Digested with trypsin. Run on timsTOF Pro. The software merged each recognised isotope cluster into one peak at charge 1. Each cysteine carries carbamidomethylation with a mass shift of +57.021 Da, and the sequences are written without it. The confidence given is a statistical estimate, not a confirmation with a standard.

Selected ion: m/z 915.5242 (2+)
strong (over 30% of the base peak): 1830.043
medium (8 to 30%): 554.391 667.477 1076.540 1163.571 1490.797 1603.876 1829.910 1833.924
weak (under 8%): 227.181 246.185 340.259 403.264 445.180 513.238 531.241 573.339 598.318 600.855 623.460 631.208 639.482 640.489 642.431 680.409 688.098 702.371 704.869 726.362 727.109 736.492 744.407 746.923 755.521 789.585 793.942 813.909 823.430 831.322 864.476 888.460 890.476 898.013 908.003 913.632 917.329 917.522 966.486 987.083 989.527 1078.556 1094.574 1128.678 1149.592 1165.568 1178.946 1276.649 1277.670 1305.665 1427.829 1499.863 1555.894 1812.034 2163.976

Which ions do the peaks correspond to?
m/z 573.34: y(6)
m/z 702.37: y(7) +E
m/z 888.46: y(8) +W
m/z 1076.54: y(10) +ST
m/z 1163.57: y(11) +S
m/z 1276.65: y(12) +L
m/z 1490.80: y(13) +K(hib)
m/z 1603.88: y(14) +I
m/z 340.26: b(3) +ILI
m/z 554.39: b(4) +K(hib)
m/z 667.48: b(5) +L
m/z 1128.68: b(9)
m/z 1427.83: b(12) +EGI
m/z 1555.89: b(13) +Q
m/z 736.49: b(6)-H2O
m/z 639.48: a(5)
m/z 1830.04: prec

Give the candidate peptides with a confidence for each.
ILIK(hib)LSSTWEGIQAGK
Estimated confidence: fairly confident

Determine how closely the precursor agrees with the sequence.
Since the calculated m/z is 915.5222, the error works out to +2.2 ppm.

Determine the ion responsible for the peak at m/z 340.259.
The ion b(3) accounts for m/z 340.259: the first 3 residues (ILI), charge 1+.

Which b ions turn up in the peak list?
b3, b4, b5, b9, b12 and b13.

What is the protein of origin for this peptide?
Transaldolase (Taldo1, Q93092), residues 139 to 154.